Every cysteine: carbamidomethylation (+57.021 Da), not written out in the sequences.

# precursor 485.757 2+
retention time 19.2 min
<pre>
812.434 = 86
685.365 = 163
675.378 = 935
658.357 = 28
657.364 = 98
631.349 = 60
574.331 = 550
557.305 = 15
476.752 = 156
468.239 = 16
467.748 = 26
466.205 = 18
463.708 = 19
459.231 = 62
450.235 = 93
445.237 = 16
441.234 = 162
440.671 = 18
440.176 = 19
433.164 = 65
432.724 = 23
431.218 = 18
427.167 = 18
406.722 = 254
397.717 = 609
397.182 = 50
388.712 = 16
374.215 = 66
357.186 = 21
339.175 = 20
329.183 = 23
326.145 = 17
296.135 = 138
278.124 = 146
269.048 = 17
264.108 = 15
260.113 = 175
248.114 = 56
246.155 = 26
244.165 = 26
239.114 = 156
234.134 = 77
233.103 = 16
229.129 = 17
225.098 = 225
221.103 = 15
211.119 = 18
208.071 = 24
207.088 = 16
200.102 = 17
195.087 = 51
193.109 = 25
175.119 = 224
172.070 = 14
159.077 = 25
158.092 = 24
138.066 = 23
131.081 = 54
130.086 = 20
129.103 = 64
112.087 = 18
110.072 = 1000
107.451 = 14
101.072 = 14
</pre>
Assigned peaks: y1+ (175.12), y2+ (246.16), y3+ (374.22), y5+ (574.33), y6+ (675.38), y7+ (812.43), y7++ (406.72), y8++ (450.24), b2+ (159.08), b3+ (296.14), b4+ (397.18), y1-NH3+ (158.09), y2-NH3+ (229.13), y3-NH3+ (357.19), y5-NH3+ (557.31), y6-H2O+ (657.36), y6-NH3+ (658.36), y7-H2O++ (397.72), y8-H2O++ (441.23), b3-H2O+ (278.12), b5-H2O+ (466.21), a2+ (131.08), precursor-H2O++ (476.75), int. QA (200.10), int. SH-H2O (207.09), int. HT-CO (211.12), int. HT-H2O (221.10), int. SH (225.10), int. HT (239.11), int. SHT (326.15), int. SLQ (329.18), imm Q (101.07), imm H (110.07), imm R-NH3 (112.09)
Top hit: ASHTSLQAR [very strong, 99%]
Calculated mass: 969.4992 Da | From protein: Coiled-coil domain-containing protein 93 (CCDC93, Q567U6) | Residues: 338-346 | Organism: Homo sapiens | Observed mass: 969.499 Da

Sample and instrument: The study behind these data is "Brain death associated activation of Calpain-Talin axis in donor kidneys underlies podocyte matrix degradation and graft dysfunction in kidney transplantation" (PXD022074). The biological material was derived from Homo sapiens. Biopsies homogenised in RIPA with inhibitors; pools of five per outcome separated by SDS-PAGE, lanes cut into horizontal slices, in-gel reduction, alkylation and trypsin digestion; nano-UHPLC-MS/MS on Q Exactive HF, label-free. Conditions of this sample: run type: fraction series; material: kidney cortex biopsy, pooled; fraction: gel slice 10. Digestion of the proteins employed trypsin. Instrument = Q Exactive HF.